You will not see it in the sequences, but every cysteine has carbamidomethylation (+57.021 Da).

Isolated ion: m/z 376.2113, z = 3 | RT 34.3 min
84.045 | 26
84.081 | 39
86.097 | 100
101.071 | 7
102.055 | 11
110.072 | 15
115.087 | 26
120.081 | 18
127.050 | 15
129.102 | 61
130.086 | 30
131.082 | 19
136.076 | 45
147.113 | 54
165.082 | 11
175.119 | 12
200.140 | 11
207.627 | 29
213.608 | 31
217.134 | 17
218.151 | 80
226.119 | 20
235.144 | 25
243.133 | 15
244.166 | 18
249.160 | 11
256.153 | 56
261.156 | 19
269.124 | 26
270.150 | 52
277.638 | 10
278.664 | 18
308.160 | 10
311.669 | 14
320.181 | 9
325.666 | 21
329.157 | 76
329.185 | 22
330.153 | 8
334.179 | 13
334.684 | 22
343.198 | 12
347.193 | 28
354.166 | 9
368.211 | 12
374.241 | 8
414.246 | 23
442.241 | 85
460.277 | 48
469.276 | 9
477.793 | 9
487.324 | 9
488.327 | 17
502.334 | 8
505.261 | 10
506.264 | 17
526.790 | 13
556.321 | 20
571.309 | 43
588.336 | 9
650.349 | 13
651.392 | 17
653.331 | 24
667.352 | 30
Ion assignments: L/I immonium at 86.097, b4 at 442.241, y2 at 218.151, b3 at 329.157, y1-H2O at 129.102, y1 at 147.113, b5++ at 270.150, y4 at 460.277, y5-NH3 at 571.309, K-NH3 immonium at 84.081, y1-NH3 at 130.086, b6 at 667.352, y3 at 347.193, E-H2O immonium at 84.045, a4 at 414.246, y6-NH3++ at 334.684, y3-H2O at 329.185, b6-NH3++ at 325.666, int. PQ at 226.119, int. IE at 243.133, y9-NH3++ at 526.790, b6++ at 334.179, y6++ at 343.198, y2-H2O at 200.140, E immonium at 102.055, b3++ at 165.082, y8++ at 477.793, y5 at 588.336, y8-NH3++ at 469.276, Q immonium at 101.071
Best candidate: GDRLPQIEAK (99%)
Elemental formula: C48H83N15O16 | Theoretical neutral mass: 1125.6142 Da | Error: -1.9 ppm | Explained intensity: 61% | Bond coverage: 8 of 9 | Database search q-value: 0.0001 | Neutral mass: 1125.612 Da

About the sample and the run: The sample analysed here came from Methylocystis hydrogenophila. Sample details: strain: SC2; material: cells. Proteins were cut into peptides with trypsin. The instrument in this experiment was Q Exactive.